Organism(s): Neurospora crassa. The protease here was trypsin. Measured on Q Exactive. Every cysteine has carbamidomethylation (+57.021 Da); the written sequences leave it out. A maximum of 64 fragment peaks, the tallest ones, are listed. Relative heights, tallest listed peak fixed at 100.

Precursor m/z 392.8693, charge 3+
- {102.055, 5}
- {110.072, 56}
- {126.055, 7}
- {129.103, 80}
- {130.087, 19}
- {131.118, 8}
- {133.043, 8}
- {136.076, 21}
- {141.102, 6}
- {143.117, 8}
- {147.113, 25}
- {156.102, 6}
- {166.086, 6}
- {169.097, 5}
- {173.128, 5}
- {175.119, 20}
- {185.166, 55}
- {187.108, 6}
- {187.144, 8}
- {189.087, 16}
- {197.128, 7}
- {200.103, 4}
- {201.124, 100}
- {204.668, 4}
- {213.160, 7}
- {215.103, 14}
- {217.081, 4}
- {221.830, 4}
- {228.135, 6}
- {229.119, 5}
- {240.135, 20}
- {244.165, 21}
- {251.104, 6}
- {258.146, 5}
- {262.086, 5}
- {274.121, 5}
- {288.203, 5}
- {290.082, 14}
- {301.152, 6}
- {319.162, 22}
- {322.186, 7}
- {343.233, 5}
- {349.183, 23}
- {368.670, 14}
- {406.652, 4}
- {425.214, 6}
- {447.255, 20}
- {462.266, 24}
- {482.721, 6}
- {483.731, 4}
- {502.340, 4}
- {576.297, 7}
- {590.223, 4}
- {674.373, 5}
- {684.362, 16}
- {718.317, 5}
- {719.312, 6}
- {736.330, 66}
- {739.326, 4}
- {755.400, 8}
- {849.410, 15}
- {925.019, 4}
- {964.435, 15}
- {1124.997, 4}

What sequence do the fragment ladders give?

Precursor at m/z 392.8693 and 3+, hence neutral mass 1175.586 Da.

Stepping through the y ions from the C-terminus, beginning from water plus a proton (19.018):
y1 147.113: +128.095 = K
y3 319.162: +172.049 = possibly D + G (order not shown)
y4 447.255: +128.093 = K
y5 576.297: +129.042 = E
y6 736.330: +160.033 = C(+57.02)
y7 849.410: +113.080 = L/I
y8 964.435: +115.025 = D
Interval from the last y ion to the full peptide (MH+): 212.16 = possibly L/I + V (order not shown)

Partial sequence: (212.16 Da)DLCEK(172.049 Da)K. Any L could be I.

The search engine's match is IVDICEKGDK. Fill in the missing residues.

IV accounts for the 212.16 gap (calc. 212.152).
GD accounts for the 172.049 gap (calc. 172.048).
Peptide mass: 1175.586 Da (calculated).

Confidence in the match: 99%
Assigned peaks:
ion	m/z
Imm-E	102.055
y1-H2O+	129.103
y1-NH3+	130.087
Imm-C(cam)	133.043
y1+	147.113
a2+	185.166
b2+	213.160
y3-H2O+	301.152
y3+	319.162
y6++	368.670
y7++	425.214
y4+	447.255
y8++	482.721
y5+	576.297
y6-H2O+	718.317
y6-NH3+	719.312
y6+	736.330
y7+	849.410
y8+	964.435